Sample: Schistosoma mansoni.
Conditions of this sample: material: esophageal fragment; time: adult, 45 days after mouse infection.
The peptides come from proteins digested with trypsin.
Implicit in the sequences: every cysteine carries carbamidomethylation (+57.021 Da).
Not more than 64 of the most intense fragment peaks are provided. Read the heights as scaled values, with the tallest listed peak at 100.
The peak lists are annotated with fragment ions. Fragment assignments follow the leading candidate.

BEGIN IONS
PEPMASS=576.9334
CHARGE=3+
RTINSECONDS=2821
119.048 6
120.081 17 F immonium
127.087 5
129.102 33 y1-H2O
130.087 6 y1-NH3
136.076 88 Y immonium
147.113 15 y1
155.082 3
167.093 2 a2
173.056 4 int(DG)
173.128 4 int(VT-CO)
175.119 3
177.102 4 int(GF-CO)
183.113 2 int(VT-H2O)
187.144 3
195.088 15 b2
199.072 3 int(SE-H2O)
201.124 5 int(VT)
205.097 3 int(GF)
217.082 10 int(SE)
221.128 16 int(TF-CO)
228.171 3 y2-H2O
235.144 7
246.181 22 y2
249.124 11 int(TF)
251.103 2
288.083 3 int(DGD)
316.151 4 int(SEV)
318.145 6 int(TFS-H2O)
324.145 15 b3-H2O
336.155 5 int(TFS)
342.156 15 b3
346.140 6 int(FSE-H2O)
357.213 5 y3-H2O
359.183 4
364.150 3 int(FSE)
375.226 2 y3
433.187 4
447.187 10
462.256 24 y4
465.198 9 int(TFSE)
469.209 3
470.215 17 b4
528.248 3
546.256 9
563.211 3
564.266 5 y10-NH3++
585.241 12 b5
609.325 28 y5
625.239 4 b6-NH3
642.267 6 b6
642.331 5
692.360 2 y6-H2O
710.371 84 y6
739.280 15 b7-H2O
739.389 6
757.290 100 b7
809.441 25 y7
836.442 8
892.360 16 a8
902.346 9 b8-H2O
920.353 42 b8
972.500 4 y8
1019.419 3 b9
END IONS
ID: HGFQDGDYVTFSEVK (firm)
Monoisotopic mass: 1727.7791 Da | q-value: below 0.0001 | Organism: Schistosoma mansoni | Order taken from the database: H1-G2